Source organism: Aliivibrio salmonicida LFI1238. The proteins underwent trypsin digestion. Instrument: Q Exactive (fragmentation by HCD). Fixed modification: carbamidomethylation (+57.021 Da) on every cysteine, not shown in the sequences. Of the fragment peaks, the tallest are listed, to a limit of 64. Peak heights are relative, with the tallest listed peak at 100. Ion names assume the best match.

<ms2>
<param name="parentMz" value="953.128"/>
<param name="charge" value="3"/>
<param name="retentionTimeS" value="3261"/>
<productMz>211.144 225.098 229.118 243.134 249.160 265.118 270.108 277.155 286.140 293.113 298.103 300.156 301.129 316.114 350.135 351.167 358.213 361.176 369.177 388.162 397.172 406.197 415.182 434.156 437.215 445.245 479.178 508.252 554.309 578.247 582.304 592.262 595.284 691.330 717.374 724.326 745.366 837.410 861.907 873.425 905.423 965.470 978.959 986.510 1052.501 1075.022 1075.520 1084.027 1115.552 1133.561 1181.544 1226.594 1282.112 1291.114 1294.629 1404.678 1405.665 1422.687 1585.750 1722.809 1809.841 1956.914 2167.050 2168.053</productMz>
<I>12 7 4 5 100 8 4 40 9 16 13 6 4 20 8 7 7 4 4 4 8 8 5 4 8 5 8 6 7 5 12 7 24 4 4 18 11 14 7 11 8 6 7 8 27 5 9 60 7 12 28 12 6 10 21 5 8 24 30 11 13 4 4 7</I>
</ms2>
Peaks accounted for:
int(PL): 211.144
int(SH): 225.098
int(EV): 229.118
int(IE): 243.134
a2: 249.160
int(YE-CO): 265.118
b2: 277.155
int(GEV): 286.140
int(YE): 293.113
int(EGE-H2O): 298.103
int(HY): 301.129
int(EGE): 316.114
int(YEG): 350.135
int(PLF): 358.213
int(SHY): 388.162
b3: 406.197
int(EGEV): 415.182
y3: 437.215
int(PLFS): 445.245
int(YEGE): 479.178
y4: 508.252
int(PLFSH): 582.304
b5: 592.262
y5: 595.284
b6: 691.330
y6: 724.326
int(PLFSHY): 745.366
y7: 837.410
y14^2+: 861.907
y15^2+: 905.423
y8: 965.470
y16^2+: 978.959
y9: 1052.501
y18-H2O^2+: 1075.022
y18-NH3^2+: 1075.520
y18^2+: 1084.027
y19^2+: 1133.561
y10: 1181.544
y21^2+: 1226.594
y22-H2O^2+: 1282.112
y22^2+: 1291.114
y11: 1294.629
y12-H2O: 1404.678
y12-NH3: 1405.665
y12: 1422.687
y13: 1585.750
y14: 1722.809
y15: 1809.841
y16: 1956.914
y18: 2167.050
y18 iso1: 2168.053
Leading candidate: LYEGEVPLFSHYQIESQIESAFDR
Match confidence: 99%
Theoretical neutral mass: 2856.3606 Da
Bonds covered: 18 of 23
Source protein: Ribonuclease E (rne, B6EIZ2)
Protein positions: 257-280
Measured neutral mass: 2856.362 Da